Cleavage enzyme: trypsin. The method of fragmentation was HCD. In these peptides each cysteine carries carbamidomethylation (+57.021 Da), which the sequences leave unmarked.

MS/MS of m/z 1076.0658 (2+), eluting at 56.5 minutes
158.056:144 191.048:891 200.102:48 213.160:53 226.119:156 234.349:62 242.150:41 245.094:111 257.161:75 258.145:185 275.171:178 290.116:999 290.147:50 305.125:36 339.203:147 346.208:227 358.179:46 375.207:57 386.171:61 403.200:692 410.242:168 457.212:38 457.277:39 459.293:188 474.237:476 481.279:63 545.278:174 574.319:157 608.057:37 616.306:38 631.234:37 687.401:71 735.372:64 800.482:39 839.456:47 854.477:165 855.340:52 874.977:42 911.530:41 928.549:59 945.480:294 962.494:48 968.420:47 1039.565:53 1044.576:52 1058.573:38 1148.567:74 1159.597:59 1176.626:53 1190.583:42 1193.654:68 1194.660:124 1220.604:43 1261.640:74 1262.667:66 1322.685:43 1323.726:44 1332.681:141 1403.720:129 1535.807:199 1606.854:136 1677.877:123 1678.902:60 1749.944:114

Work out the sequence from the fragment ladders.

Precursor m/z = 1076.0658, charge = 2+, neutral mass = 2150.117 Da.

Reading the y ions from the C-terminus, with water plus a proton (19.018) as the start:
y2 275.171: +256.153 = a gap (could be K + Q, in either order)
y3 346.208: +71.037 = A
y4 459.293: +113.085 = L/I
y5 574.319: +115.026 = D
y6 687.401: +113.082 = L/I
y7 800.482: +113.081 = L/I
y8 928.549: +128.067 = Q
y10 1193.654: +265.105 = a gap (could be H + Q, in either order)
y11 1322.685: +129.031 = E
y(n) 1535.807: +213.122 = a gap (could be G + R, or N + V, in either order)
y(n) 1606.854: +71.047 = A
y(n) 1677.877: +71.023 = A
Final y -> MH+: 473.25 = an unresolved gap

b-ion series, N-terminus onward, starting at 1.007 (a proton):
b1 191.048: +190.041 = M(+15.99) with the terminal +43.01
b2 290.116: +99.068 = V
b3 403.200: +113.084 = L/I
b4 474.237: +71.037 = A
b5 545.278: +71.041 = A
b6 616.306: +71.028 = A

The steps fix (+43.01)-M(+15.99)VLAAA<213.122>E<265.105>QLLDLA<256.153>, where a mass stands for residues that they leave open. Leu and Ile weigh the same, so both are written L.

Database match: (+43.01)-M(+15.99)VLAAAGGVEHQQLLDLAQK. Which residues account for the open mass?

213.122 Da is GGV, whose residues add up to 213.111.
265.105 Da is HQ, whose residues add up to 265.117.
256.153 Da is QK, whose residues add up to 256.154.
Peptide mass: 2150.115 Da (calculated).

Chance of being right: 0.99
Peak identities:
275.171  y2
346.208  y3
459.293  y4
574.319  y5
687.401  y6
800.482  y7
928.549  y8
1193.654  y10
1322.685  y11
1535.807  y14
1606.854  y15
1677.877  y16
839.456  y16²⁺
874.977  y17²⁺
191.048  b1
290.116  b2
403.200  b3
474.237  b4
545.278  b5
616.306  b6
257.161  y2-H2O
258.145  y2-NH3
911.530  y8-NH3
1039.565  y9-NH3
1176.626  y10-NH3
226.119  b2-CH4SO
339.203  b3-CH4SO
410.242  b4-CH4SO
481.279  b5-CH4SO
375.207  a3
200.102  internal-AQ
213.160  internal-VL
242.150  internal-QL